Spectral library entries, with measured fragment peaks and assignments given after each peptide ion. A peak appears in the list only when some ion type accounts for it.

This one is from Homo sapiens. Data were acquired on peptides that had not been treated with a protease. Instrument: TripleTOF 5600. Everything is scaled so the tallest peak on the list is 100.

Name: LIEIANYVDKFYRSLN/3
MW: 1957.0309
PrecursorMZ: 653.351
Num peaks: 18
136.078 12 imm(Y)
349.146 13 ANY internal
489.274 17 y4
782.406 14 y6-NH3
793.396 14 y13-NH3^2
799.399 15 y6
813.444 15 b13^2
857.458 14 y14-H2O^2
866.438 100 y14^2
910.477 15 y7-NH3
927.510 17 y7
1025.508 31 y8-NH3
1042.538 42 y8
1141.597 16 y9
1489.752 29 y12
1712.905 16 b14
1825.988 18 b15
1844.912 25 y15
Confidence: very high, 99%

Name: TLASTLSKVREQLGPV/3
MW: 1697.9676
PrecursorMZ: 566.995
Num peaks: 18
155.082 2 GP internal
187.142 36 a2
215.137 36 b2
272.158 5 y3
286.172 3 b3
355.196 2 b4-H2O
798.449 3 y7
897.515 4 y8
1025.600 3 y9
1112.644 7 y10
1225.734 3 y11
1314.737 2 b12
1326.768 3 y12
1413.796 13 y13
1427.833 2 b13
1466.843 6 b14-H2O
1484.846 100 b14
1597.942 2 y15
Confidence: very high, 99%

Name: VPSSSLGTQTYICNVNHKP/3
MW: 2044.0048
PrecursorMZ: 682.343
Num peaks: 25
110.072 24 imm(H)
116.072 18 y1
136.073 100 imm(Y)
169.130 22 a2
197.126 31 b2
266.155 38 b3-H2O
380.211 25 NHK internal
628.325 23 b7
649.317 74 y18^3
708.376 27 y6
711.366 30 b8-H2O
729.386 24 b8
811.392 42 y7
839.436 23 b9-H2O
924.509 36 y8
940.475 48 b10-H2O
958.493 24 b10
1087.538 24 y9
1103.542 24 b11-H2O
1121.542 20 b11
1188.589 27 y10
1474.728 38 y13
1587.764 28 y14
1761.850 50 y16
1945.931 39 y18
Confidence: very high, 99%

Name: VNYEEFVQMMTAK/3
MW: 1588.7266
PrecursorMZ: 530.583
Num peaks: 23
147.113 23 y1
214.116 48 b2
319.193 19 y3
355.173 19 y6^2
404.708 20 y7^2
407.152 24 NYE internal
422.153 17 YEE internal
450.236 64 y4
536.206 18 NYEE internal
581.283 100 y5
635.265 40 b5
691.326 30 y6-H2O
692.303 52 y6-NH3
709.338 71 y6
764.325 18 b6-H2O
765.322 22 b6-NH3
782.336 84 b6
808.416 31 y7
864.401 18 b7-NH3
881.408 39 b7
1009.495 20 b8
1213.553 17 y10
1589.751 49 parent
Confidence: very high, 99%

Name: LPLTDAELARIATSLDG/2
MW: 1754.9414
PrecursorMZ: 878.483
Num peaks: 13
211.139 100 b2
540.286 28 b5
840.951 25 b16^2
869.480 28 parent-H2O^2
903.500 29 y9
1016.586 46 y10
1080.586 33 b10
1145.620 22 y11
1216.639 48 y12
1331.691 35 y13
1414.699 21 y14-H2O
1432.738 57 y14
1452.762 30 b14
Confidence: very high, 99%